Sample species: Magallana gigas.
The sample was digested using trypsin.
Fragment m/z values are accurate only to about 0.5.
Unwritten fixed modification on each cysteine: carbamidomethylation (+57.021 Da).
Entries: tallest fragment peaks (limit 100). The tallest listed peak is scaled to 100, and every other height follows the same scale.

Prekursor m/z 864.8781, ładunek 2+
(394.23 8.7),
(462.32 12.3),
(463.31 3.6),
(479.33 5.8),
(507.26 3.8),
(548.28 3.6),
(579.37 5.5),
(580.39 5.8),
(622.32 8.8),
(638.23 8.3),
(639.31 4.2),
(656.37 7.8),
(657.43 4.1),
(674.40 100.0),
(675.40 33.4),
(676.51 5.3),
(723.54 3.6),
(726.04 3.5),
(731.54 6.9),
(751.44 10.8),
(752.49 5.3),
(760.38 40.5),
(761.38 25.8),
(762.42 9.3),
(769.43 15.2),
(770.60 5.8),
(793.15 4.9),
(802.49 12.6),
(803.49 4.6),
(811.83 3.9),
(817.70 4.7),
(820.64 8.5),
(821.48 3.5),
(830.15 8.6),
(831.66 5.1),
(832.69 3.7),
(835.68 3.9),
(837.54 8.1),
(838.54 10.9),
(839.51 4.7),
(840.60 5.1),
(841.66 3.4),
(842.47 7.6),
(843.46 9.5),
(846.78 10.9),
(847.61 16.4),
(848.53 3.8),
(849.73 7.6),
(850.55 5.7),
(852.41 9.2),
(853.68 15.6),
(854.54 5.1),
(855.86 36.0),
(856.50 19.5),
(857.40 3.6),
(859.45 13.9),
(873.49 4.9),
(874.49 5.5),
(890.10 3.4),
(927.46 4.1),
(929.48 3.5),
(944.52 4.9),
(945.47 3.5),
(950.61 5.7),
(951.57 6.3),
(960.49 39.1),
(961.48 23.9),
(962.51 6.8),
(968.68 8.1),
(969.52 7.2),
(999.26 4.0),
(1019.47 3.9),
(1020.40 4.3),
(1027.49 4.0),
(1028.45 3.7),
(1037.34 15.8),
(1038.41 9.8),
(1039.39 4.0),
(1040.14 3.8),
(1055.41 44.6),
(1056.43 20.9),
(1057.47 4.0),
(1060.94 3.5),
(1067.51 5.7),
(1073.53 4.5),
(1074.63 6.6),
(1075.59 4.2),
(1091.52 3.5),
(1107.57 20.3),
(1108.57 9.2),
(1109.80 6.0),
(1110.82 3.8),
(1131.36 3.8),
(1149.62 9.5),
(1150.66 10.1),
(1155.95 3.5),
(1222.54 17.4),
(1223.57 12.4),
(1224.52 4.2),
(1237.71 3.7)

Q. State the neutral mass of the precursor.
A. The m/z less the proton mass (1.00728), all multiplied by 2, is 1727.742 Da.

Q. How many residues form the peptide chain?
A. Number of residues: 14.

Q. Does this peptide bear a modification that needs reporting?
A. No.

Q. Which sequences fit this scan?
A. YDDIDFTGQPDTWR
Estimated confidence: 0.99

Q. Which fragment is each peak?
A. y5 674.40 | b9 1055.41 | y8 960.49 | precursor-H2O(2+) 855.86 | y5 M+1 675.40 | y8 M+1 961.48 | b9 M+1 1056.43 | y9 1107.57 | y10 1222.54 | b6 769.43 | y7 859.45 | y6 802.49 | y10 M+1 1223.57 | y3 462.32 | b6-H2O 751.44 | b7-H2O 852.41 | y9 M+1 1108.57 | b5 622.32 | b3 394.23 | y5-H2O 656.37 | a4 479.33 | b6 M+1 770.60 | b6-H2O M+1 752.49 | y6 M+1 803.49 | b8 927.46 | a9 1027.49 | b4 507.26 | y3 M+1 463.31

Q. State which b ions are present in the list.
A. b3, b4, b5, b6, b8 and b9.

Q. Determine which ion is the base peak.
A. m/z 674.40 is assigned as y5, that is, the last 5 residues (PDTWR), charge 1+.

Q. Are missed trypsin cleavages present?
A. None.

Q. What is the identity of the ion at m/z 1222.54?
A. The ion y10 accounts for m/z 1222.54: the last 10 residues (DFTGQPDTWR), charge 1+.